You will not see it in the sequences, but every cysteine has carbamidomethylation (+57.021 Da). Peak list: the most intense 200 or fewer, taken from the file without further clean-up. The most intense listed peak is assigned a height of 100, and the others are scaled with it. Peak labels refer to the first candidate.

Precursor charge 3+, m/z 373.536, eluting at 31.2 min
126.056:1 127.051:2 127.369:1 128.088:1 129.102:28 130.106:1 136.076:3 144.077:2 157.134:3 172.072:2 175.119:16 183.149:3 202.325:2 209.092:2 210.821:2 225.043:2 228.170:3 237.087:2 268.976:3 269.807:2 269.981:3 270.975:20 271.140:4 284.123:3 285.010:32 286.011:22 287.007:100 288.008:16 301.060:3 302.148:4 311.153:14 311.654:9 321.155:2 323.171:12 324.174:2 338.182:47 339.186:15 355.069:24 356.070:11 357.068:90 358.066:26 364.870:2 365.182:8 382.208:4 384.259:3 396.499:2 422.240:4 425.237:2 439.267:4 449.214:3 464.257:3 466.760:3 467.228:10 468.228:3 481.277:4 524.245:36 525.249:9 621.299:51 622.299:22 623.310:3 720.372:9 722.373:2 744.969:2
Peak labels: 175.119 y(1) | 338.182 y(2) | 467.228 y(3) | 524.245 y(4) | 621.299 y(5) | 311.153 y(5)^2+ | 720.372 y(6) | 172.072 b(2) | 271.140 b(3) | 321.155 y(2)-NH3 | 449.214 y(3)-H2O | 302.148 y(5)-H2O^2+ | 382.208 b(4)-NH3 | 481.277 b(5)-NH3 | 144.077 a(2) | 284.123 PGE internal | 384.259 GVKV internal | 136.076 immonium Y | 311.654 y(5)^2+ isotope | 339.186 y(2) isotope | 468.228 y(3) isotope | 525.249 y(4) isotope | 622.299 y(5) isotope
Candidate sequences:
1. NGVKVPGEYR [secure, 99%]
Modified residues: none
Monoisotopic mass: 1117.5880 Da
Cleavages seen: 8 of 9
Observed mass: 1117.586 Da

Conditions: Sampled organism(s): Homo sapiens. Protein digestion was performed with trypsin. These are HCD spectra.